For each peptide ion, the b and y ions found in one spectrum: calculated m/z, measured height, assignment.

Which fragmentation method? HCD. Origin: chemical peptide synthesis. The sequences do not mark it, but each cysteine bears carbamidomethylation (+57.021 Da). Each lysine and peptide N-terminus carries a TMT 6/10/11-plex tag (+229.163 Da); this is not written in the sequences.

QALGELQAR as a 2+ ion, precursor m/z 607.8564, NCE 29
Mz 728.414 Int 1.000 <b5> | Mz 857.484 Int 0.720 <y8> | Mz 487.299 Int 0.670 <y4> | Mz 358.229 Int 0.490 <b1> | Mz 175.119 Int 0.450 <y1> | Mz 542.350 Int 0.430 <b3> | Mz 841.498 Int 0.430 <b6> | Mz 429.266 Int 0.350 <b2> | Mz 673.363 Int 0.350 <y6> | Mz 1040.594 Int 0.350 <b8>
Mz 786.447 Int 0.340 <y7> | Mz 969.557 Int 0.330 <b7> | Mz 246.156 Int 0.050 <y2>

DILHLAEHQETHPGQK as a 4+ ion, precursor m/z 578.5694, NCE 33
Mz 329.708 Int 1.000 <y4(2+)> | Mz 354.716 Int 0.580 <b4(2+)> | Mz 658.409 Int 0.520 <y4> | Mz 571.365 Int 0.440 <b3> | Mz 561.356 Int 0.360 <y3> | Mz 745.881 Int 0.240 <y11(2+)> | Mz 376.276 Int 0.220 <y1> | Mz 645.841 Int 0.190 <y9(2+)> | Mz 411.258 Int 0.160 <b5(2+)> | Mz 504.334 Int 0.140 <y2>
Mz 758.901 Int 0.140 <b11(2+)> | Mz 511.298 Int 0.130 <b7(2+)> | Mz 535.284 Int 0.110 <y12(3+)> | Mz 643.856 Int 0.110 <b9(2+)> | Mz 827.431 Int 0.110 <b12(2+)> | Mz 446.776 Int 0.100 <b6(2+)> | Mz 710.363 Int 0.100 <y10(2+)> | Mz 458.281 Int 0.090 <b2> | Mz 577.312 Int 0.080 <y8(2+)> | Mz 579.827 Int 0.080 <b8(2+)>
Mz 802.423 Int 0.080 <y12(2+)> | Mz 430.897 Int 0.070 <y9(3+)> | Mz 551.956 Int 0.070 <b12(3+)> | Mz 345.197 Int 0.060 <b1> | Mz 448.761 Int 0.060 <y6(2+)> | Mz 497.590 Int 0.050 <y11(3+)> | Mz 398.237 Int 0.040 <y5(2+)> | Mz 580.971 Int 0.040 <y13(3+)> | Mz 821.508 Int 0.040 <b5> | Mz 1021.588 Int 0.040 <b7>
Mz 513.282 Int 0.030 <y7(2+)> | Mz 603.314 Int 0.030 <b14(3+)> | Mz 892.545 Int 0.030 <b6> | Mz 252.671 Int 0.020 <y2(2+)> | Mz 472.588 Int 0.020 <b10(3+)> | Mz 795.467 Int 0.020 <y5> | Mz 896.515 Int 0.020 <y6> | Mz 473.911 Int 0.010 <y10(3+)> | Mz 506.270 Int 0.010 <b11(3+)> | Mz 656.360 Int 0.010 <y15(3+)>
Mz 870.953 Int 0.010 <y13(2+)> | Mz 1025.558 Int 0.010 <y7>

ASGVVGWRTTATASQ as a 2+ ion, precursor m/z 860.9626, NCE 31
Mz 787.928 Int 1.000 <b14(2+)> | Mz 744.412 Int 0.710 <b13(2+)> | Mz 301.207 Int 0.650 <b1> | Mz 544.329 Int 0.640 <b4> | Mz 643.398 Int 0.580 <b5> | Mz 234.108 Int 0.400 <y2> | Mz 1420.718 Int 0.370 <y14> | Mz 708.893 Int 0.360 <b12(2+)> | Mz 1078.528 Int 0.350 <y10> | Mz 1177.596 Int 0.310 <y11>
Mz 388.239 Int 0.280 <b2> | Mz 445.261 Int 0.270 <b3> | Mz 147.076 Int 0.250 <y1> | Mz 700.419 Int 0.250 <b6> | Mz 521.803 Int 0.220 <b8(2+)> | Mz 886.498 Int 0.200 <b7> | Mz 658.370 Int 0.180 <b11(2+)> | Mz 1333.686 Int 0.180 <y13> | Mz 622.851 Int 0.110 <b10(2+)> | Mz 835.427 Int 0.100 <y8>
Mz 572.327 Int 0.090 <b9(2+)> | Mz 1021.506 Int 0.090 <y9> | Mz 1276.664 Int 0.090 <y12> | Mz 305.146 Int 0.080 <y3> | Mz 406.193 Int 0.080 <y4> | Mz 1315.732 Int 0.060 <b11> | Mz 1487.817 Int 0.060 <b13> | Mz 477.230 Int 0.040 <y5> | Mz 1416.780 Int 0.040 <b12> | Mz 1244.695 Int 0.030 <b10>
Mz 1574.849 Int 0.030 <b14>

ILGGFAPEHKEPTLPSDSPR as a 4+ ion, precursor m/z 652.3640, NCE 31
Mz 606.990 Int 1.000 <y14(3+)> | Mz 658.315 Int 0.970 <y6> | Mz 909.981 Int 0.930 <y14(2+)> | Mz 546.652 Int 0.890 <b11(3+)> | Mz 650.380 Int 0.750 <b14(3+)> | Mz 788.487 Int 0.750 <b6> | Mz 717.450 Int 0.660 <b5> | Mz 728.404 Int 0.550 <y11(2+)> | Mz 969.500 Int 0.460 <y9> | Mz 329.661 Int 0.420 <y6(2+)>
Mz 359.204 Int 0.390 <y3> | Mz 570.381 Int 0.350 <b4> | Mz 796.933 Int 0.310 <y12(2+)> | Mz 531.625 Int 0.300 <y12(3+)> | Mz 975.067 Int 0.280 <b14(2+)> | Mz 503.638 Int 0.270 <b10(3+)> | Mz 612.685 Int 0.270 <b13(3+)> | Mz 750.084 Int 0.260 <b17(3+)> | Mz 630.669 Int 0.250 <y15(3+)> | Mz 819.474 Int 0.150 <b11(2+)>
Mz 576.324 Int 0.120 <b9(2+)> | Mz 175.119 Int 0.110 <y1> | Mz 861.455 Int 0.110 <y13(2+)> | Mz 755.401 Int 0.100 <y19(3+)> | Mz 1014.582 Int 0.100 <b8> | Mz 1098.543 Int 0.090 <y10> | Mz 343.254 Int 0.070 <b1>

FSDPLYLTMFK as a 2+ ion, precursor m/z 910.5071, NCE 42
Mz 579.298 Int 1.000 <b3> | Mz 376.276 Int 0.210 <y1> | Mz 377.239 Int 0.210 <b1> | Mz 789.434 Int 0.210 <b5> | Mz 523.344 Int 0.190 <y2> | Mz 464.271 Int 0.160 <b2> | Mz 755.432 Int 0.160 <y4> | Mz 654.385 Int 0.150 <y3> | Mz 952.498 Int 0.110 <b6> | Mz 868.516 Int 0.100 <y5>
Mz 676.350 Int 0.090 <b4> | Mz 1241.717 Int 0.070 <y8> | Mz 1031.580 Int 0.060 <y6> | Mz 1065.582 Int 0.040 <b7> | Mz 1166.630 Int 0.020 <b8>

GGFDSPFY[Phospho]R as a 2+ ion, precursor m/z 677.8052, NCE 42
Mz 606.308 Int 1.000 <b4> | Mz 749.302 Int 0.730 <y5> | Mz 175.119 Int 0.570 <y1> | Mz 693.341 Int 0.560 <b5> | Mz 662.270 Int 0.210 <y4> | Mz 491.282 Int 0.180 <b3> | Mz 344.213 Int 0.150 <b2> | Mz 287.192 Int 0.110 <b1> | Mz 418.149 Int 0.090 <y2> | Mz 937.462 Int 0.080 <b7>
Mz 864.329 Int 0.040 <y6> | Mz 790.393 Int 0.030 <b6> | Mz 1068.419 Int 0.020 <y8> | Mz 1011.397 Int 0.010 <y7>

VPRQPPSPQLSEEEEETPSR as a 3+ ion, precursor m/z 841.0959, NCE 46
Mz 329.239 Int 1.000 <b1> | Mz 175.119 Int 0.400 <y1> | Mz 291.700 Int 0.360 <b3(2+)> | Mz 460.251 Int 0.340 <y4> | Mz 359.204 Int 0.310 <y3> | Mz 582.393 Int 0.210 <b3> | Mz 608.854 Int 0.210 <b9(2+)> | Mz 589.294 Int 0.160 <y5> | Mz 496.298 Int 0.130 <b7(2+)> | Mz 718.337 Int 0.130 <y6>
Mz 1192.496 Int 0.110 <y10> | Mz 847.379 Int 0.100 <y7> | Mz 404.256 Int 0.090 <b5(2+)> | Mz 355.729 Int 0.070 <b4(2+)> | Mz 976.422 Int 0.070 <y8> | Mz 452.782 Int 0.060 <b6(2+)> | Mz 262.151 Int 0.050 <y2> | Mz 710.451 Int 0.050 <b4> | Mz 773.433 Int 0.050 <b12(2+)> | Mz 991.589 Int 0.050 <b7>
Mz 544.824 Int 0.040 <b8(2+)> | Mz 708.912 Int 0.040 <b11(2+)> | Mz 837.954 Int 0.040 <b13(2+)> | Mz 1105.464 Int 0.030 <y9> | Mz 1305.580 Int 0.030 <y11>

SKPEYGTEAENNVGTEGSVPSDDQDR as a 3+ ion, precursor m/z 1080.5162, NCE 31
Mz 832.343 Int 1.000 <y7> | Mz 889.952 Int 0.720 <b12(2+)> | Mz 939.486 Int 0.580 <b13(2+)> | Mz 1362.577 Int 0.470 <y13> | Mz 832.930 Int 0.300 <b11(2+)> | Mz 775.909 Int 0.270 <b10(2+)> | Mz 1204.603 Int 0.260 <b19(2+)> | Mz 675.869 Int 0.200 <b8(2+)> | Mz 967.997 Int 0.180 <b14(2+)> | Mz 1083.042 Int 0.170 <b16(2+)>
Mz 1155.068 Int 0.170 <b18(2+)> | Mz 418.204 Int 0.160 <y3> | Mz 533.231 Int 0.160 <y4> | Mz 711.387 Int 0.160 <b9(2+)> | Mz 1018.520 Int 0.140 <b15(2+)> | Mz 175.119 Int 0.120 <y1> | Mz 931.412 Int 0.120 <y8> | Mz 674.460 Int 0.090 <b2> | Mz 1111.552 Int 0.090 <b17(2+)> | Mz 1305.555 Int 0.090 <y12>
Mz 450.781 Int 0.070 <b4(2+)> | Mz 1461.645 Int 0.070 <y14> | Mz 1350.731 Int 0.050 <b8> | Mz 337.734 Int 0.040 <b2(2+)> | Mz 532.313 Int 0.040 <b5(2+)> | Mz 611.348 Int 0.040 <b7(2+)> | Mz 735.290 Int 0.040 <y6> | Mz 900.555 Int 0.040 <b4> | Mz 1550.810 Int 0.040 <b10> | Mz 416.675 Int 0.030 <y7(2+)>
Mz 648.258 Int 0.030 <y5> | Mz 1221.688 Int 0.030 <b7> | Mz 1421.768 Int 0.030 <b9> | Mz 1575.688 Int 0.030 <y15> | Mz 1689.731 Int 0.030 <y16> | Mz 317.202 Int 0.020 <b1> | Mz 560.824 Int 0.020 <b6(2+)> | Mz 1120.640 Int 0.020 <b6> | Mz 1354.159 Int 0.020 <b22(2+)> | Mz 1411.672 Int 0.020 <b23(2+)>
Mz 1533.215 Int 0.020 <b25(2+)> | Mz 1664.853 Int 0.020 <b11> | Mz 1778.896 Int 0.020 <b12> | Mz 290.146 Int 0.010 <y2> | Mz 1877.964 Int 0.010 <b13>

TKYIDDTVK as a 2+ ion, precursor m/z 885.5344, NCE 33
Mz 576.392 Int 1.000 <y3> | Mz 376.276 Int 0.940 <y1> | Mz 691.419 Int 0.750 <y4> | Mz 1079.650 Int 0.610 <b5> | Mz 1194.677 Int 0.560 <b6> | Mz 806.446 Int 0.310 <y5> | Mz 851.539 Int 0.280 <b3> | Mz 1082.593 Int 0.190 <y7> | Mz 475.344 Int 0.160 <y2> | Mz 597.842 Int 0.160 <b6(2+)>
Mz 720.429 Int 0.150 <y8(2+)> | Mz 1394.793 Int 0.150 <b8> | Mz 540.329 Int 0.120 <b5(2+)> | Mz 1295.725 Int 0.120 <b7> | Mz 688.476 Int 0.110 <b2> | Mz 919.530 Int 0.100 <y6> | Mz 331.218 Int 0.080 <b1>

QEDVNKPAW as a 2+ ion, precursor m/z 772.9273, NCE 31
Mz 586.837 Int 1.000 <b6(2+)> | Mz 602.298 Int 0.670 <b3> | Mz 670.882 Int 0.660 <b8(2+)> | Mz 943.556 Int 0.500 <y6> | Mz 815.410 Int 0.260 <b5> | Mz 358.229 Int 0.220 <b1> | Mz 1187.626 Int 0.210 <y8> | Mz 487.271 Int 0.190 <b2> | Mz 1058.583 Int 0.190 <y7> | Mz 701.367 Int 0.180 <b4>
Mz 730.445 Int 0.170 <y4> | Mz 844.488 Int 0.170 <y5> | Mz 1172.668 Int 0.160 <b6> | Mz 635.364 Int 0.140 <b7(2+)> | Mz 373.187 Int 0.120 <y3> | Mz 276.134 Int 0.040 <y2> | Mz 205.097 Int 0.020 <y1>

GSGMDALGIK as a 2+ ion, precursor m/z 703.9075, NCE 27
Mz 677.313 Int 1.000 <b5> | Mz 730.502 Int 0.820 <y5> | Mz 376.276 Int 0.610 <y1> | Mz 546.381 Int 0.360 <y3> | Mz 748.350 Int 0.160 <b6> | Mz 861.434 Int 0.150 <b7> | Mz 1031.539 Int 0.150 <b9> | Mz 659.465 Int 0.140 <y4> | Mz 918.455 Int 0.110 <b8> | Mz 287.192 Int 0.100 <b1>
Mz 489.360 Int 0.100 <y2> | Mz 374.224 Int 0.090 <b2> | Mz 562.286 Int 0.070 <b4> | Mz 845.529 Int 0.060 <y6> | Mz 431.245 Int 0.050 <b3> | Mz 1033.591 Int 0.050 <y8> | Mz 1120.623 Int 0.030 <y9>